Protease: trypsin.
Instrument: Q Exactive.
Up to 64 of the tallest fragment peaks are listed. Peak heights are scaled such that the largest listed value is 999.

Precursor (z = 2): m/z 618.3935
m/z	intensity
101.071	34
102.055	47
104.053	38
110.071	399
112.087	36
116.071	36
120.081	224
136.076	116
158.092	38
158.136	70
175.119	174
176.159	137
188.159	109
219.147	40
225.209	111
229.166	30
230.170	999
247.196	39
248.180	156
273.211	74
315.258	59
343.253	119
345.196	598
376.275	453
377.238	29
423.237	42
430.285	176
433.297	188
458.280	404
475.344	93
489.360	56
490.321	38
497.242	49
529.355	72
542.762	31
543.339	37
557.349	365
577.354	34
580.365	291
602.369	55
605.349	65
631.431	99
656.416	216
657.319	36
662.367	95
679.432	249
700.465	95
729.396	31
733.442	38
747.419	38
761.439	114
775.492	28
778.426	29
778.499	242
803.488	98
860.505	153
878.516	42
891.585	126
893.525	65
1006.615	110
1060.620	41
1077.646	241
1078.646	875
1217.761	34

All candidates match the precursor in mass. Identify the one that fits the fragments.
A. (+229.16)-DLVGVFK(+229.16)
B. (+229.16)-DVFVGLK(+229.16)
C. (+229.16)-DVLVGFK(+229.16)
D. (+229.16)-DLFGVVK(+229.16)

It is D, (+229.16)-DLFGVVK(+229.16). The b and y ion matches total 8 for A, 6 for B, 8 for C and 11 for D.

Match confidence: 99%
What each peak is:
| m/z | ion |
|---|---|
| 376.275 | y1 |
| 475.344 | y2 |
| 631.431 | y4 |
| 778.499 | y5 |
| 891.585 | y6 |
| 345.196 | b1 |
| 458.280 | b2 |
| 605.349 | b3 |
| 662.367 | b4 |
| 761.439 | b5 |
| 860.505 | b6 |
| 430.285 | a2 |
| 577.354 | a3 |
| 733.442 | a5 |
| 120.081 | immonium F |
| 230.170 | intact tag |